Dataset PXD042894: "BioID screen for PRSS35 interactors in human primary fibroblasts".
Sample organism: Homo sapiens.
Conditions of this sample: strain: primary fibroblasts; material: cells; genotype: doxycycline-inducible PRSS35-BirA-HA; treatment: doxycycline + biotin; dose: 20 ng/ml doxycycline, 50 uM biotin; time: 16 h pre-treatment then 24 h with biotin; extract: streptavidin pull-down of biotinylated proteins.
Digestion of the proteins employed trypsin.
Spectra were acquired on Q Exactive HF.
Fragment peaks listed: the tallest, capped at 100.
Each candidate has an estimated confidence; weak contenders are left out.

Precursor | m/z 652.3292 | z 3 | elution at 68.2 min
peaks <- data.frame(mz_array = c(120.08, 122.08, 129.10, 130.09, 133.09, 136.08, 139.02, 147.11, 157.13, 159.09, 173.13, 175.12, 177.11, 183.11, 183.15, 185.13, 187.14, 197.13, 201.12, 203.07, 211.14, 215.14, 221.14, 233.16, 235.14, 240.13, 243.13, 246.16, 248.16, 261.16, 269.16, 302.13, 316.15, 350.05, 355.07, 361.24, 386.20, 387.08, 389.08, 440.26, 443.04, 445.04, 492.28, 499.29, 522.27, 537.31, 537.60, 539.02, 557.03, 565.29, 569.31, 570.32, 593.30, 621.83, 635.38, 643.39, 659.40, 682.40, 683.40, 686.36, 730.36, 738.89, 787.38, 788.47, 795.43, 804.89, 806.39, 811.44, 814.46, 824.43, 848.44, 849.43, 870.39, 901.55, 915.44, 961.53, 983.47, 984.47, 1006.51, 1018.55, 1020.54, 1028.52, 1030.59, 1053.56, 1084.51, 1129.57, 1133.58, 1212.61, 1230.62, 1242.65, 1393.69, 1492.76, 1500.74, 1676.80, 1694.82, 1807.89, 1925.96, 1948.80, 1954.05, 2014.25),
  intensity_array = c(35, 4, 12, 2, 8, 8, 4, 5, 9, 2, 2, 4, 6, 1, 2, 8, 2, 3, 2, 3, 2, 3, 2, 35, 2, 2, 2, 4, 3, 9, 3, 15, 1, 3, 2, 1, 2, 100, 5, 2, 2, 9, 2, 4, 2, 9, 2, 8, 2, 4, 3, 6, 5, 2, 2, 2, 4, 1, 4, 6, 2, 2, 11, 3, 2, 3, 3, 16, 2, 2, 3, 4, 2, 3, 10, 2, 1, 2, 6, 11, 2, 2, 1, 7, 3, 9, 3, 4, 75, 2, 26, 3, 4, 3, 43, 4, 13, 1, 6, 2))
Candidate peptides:
* FLSDVYPDGFKGHMLTK, confident, 99%
Modifications: none | Cleavages seen: 14 of 16 | Protein: Propionyl-CoA carboxylase alpha chain, mitochondrial (PCCA, P05165) | Position in protein: 503-519 | Organism: Homo sapiens | Neutral mass: 1953.966 Da
Fragment assignments: imm(F) (120.08); y1-H2O (129.10); y1-NH3 (130.09); imm(Y) (136.08); y1 (147.11); int. LS-CO (173.13); int. LS-H2O (183.11); int. LT-CO (187.14); int. LT-H2O (197.13); int. LS (201.12); int. SD (203.07); int. LT (215.14); a2 (233.16); y2 (248.16); b2 (261.16); int. SDV (302.13); int. LSD (316.15); y3 (361.24); y4 (492.28); y6 (686.36); y7 (814.46); y8 (961.53); y9 (1018.55); y10 (1133.58); y11-H2O (1212.61); y11 (1230.62); y12 (1393.69); y13 (1492.76); y15-H2O (1676.80); y15 (1694.82); y16 (1807.89)
Probably mixed in: IAAGEKIPLSQEEITLQGHAFEAR, 4+, precursor 652.85. Ions: y1 (175.12); b2 (185.13); y2 (246.16); y4 (522.27); b6 (570.32); y5 (593.30); b7 (683.40); y6 (730.36); y7 (787.38); y8 (915.44); y9 (1028.52); y10 (1129.57); y11 (1242.65); y13 (1500.74); y17 (1925.96)